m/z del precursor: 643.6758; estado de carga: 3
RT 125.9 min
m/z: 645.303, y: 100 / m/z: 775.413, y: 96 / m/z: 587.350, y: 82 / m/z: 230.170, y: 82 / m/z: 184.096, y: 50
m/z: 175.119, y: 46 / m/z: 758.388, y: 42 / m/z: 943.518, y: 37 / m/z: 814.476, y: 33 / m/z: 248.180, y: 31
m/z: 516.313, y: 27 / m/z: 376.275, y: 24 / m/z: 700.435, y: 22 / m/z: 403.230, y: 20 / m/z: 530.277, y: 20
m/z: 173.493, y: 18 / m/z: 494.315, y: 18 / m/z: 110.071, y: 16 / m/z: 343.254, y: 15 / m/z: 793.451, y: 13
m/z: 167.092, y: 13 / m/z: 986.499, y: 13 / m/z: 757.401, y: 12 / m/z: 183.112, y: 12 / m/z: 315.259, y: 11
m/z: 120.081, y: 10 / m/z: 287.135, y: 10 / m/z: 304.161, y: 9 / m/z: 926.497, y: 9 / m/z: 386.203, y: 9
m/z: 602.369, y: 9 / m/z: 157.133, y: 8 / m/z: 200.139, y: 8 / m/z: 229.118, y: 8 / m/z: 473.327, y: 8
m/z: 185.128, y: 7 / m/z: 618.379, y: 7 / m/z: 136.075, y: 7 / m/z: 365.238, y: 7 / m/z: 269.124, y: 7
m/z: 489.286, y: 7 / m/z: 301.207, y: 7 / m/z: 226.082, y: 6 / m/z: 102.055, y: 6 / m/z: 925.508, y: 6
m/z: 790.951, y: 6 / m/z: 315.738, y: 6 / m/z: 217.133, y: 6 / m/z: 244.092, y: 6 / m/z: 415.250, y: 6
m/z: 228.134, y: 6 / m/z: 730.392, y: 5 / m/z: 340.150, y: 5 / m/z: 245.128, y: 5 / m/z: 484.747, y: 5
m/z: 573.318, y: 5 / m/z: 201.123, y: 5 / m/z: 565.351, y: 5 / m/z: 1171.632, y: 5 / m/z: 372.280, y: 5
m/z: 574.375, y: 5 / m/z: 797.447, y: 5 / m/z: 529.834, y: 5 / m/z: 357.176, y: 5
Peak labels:
102.055	immonium E
157.133	internal-IA-28
175.119	y1
185.128	internal-IA
200.139	internal-NI-28
201.123	internal-DL-28
226.082	internal-EN-18
228.134	internal-NI
229.118	internal-DL
230.170	cleaved tag
244.092	internal-EN
287.135	y2-17
301.207	b1
304.161	y2
357.176	internal-ENI
386.203	y3-17
403.230	y3
415.250	b2
484.747	b6-18^2
516.313	y4
530.277	b3
587.350	y5
645.303	b4
700.435	y6
730.392	a5
758.388	b5
797.447	y7-17
814.476	y7
925.508	y8-18
926.497	y8-17
943.518	y8
986.499	b6
1171.632	y9
Possible sequences:
  (tmt)-ANDDLK(succ)ENIAIVER - good, 90%
Modifications: a TMT 6/10/11-plex tag on the N-terminus and succinylation on K6; Formula: C79[13C]4H138N21[15N]O30; Precursor mass error: +0.1 ppm; Bond coverage: 13 of 13; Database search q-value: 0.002; Precursor neutral mass: 1928.006 Da; Residues the ladder does not order: none

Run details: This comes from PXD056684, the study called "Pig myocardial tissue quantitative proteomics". Species sampled: Sus scrofa domesticus. Experimental condition: strain: Large White; material: myocardial tissue. Proteolysis: trypsin. For these measurements the instrument was Orbitrap Fusion and fragmentation was done by HCD.